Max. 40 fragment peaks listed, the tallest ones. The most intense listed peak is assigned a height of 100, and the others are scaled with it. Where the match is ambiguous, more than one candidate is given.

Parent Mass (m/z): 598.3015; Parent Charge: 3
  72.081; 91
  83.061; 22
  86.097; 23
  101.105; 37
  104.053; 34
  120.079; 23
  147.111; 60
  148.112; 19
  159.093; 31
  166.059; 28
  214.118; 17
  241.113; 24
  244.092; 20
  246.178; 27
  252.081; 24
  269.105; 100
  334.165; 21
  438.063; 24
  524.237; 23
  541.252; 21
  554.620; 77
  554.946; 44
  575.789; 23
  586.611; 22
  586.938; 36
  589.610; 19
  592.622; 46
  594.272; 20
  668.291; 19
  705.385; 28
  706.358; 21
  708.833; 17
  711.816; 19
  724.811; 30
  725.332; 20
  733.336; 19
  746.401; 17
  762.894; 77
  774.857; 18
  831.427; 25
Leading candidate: MHDIVHWQGTENVVK
How sure: very high, 99%
Modifications: none
Monoisotopic mass: 1791.8726 Da
Precursor mass error: +5.6 ppm
Intensity explained: 59%
Backbone bonds with an ion: 8 of 14
Protein: Complex I NDUFA9 subunit family protein (HFX_2262, I3R6U0)
Position in protein: 84-98
Neutral mass: 1791.883 Da
Order not fixed by the main ion series: I4-H6, W7-Q8, G9-N12
Peak identities: Imm-V 72.081 | Imm-L/I 86.097 | Imm-K 101.105 | Imm-M 104.053 | y1 147.111 | Imm-W 159.093 | internal-NV 214.118 | a2 241.113 | internal-EN 244.092 | y2 246.178 | b2 269.105 | b8++ 524.237 | p-NH3+++ 592.622 | b10-H2O++ 594.272 | y12++ 705.385 | b12++ 724.811 | b6 733.336 | y7 746.401 | y13++ 762.894 | y14++ 831.427

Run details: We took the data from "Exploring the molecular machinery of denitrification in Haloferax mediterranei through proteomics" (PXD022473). The analysed material came from Haloferax mediterranei ATCC 33500. Conditions of this sample: strain: R-4 (ATCC 33500); material: membrane fraction (detergent micelles); genotype: wild type; treatment: anaerobic with 50 mM nitrate (denitrifying); time: 6 days anaerobic incubation; medium: 20% salt water with 0.5% yeast extract; extract: Triton X-100 solubilised membrane proteins; method: reversed-phase peptide LC, positive ESI QTOF, Auto MS/MS. Digest: trypsin. Fragmentation mode: CID.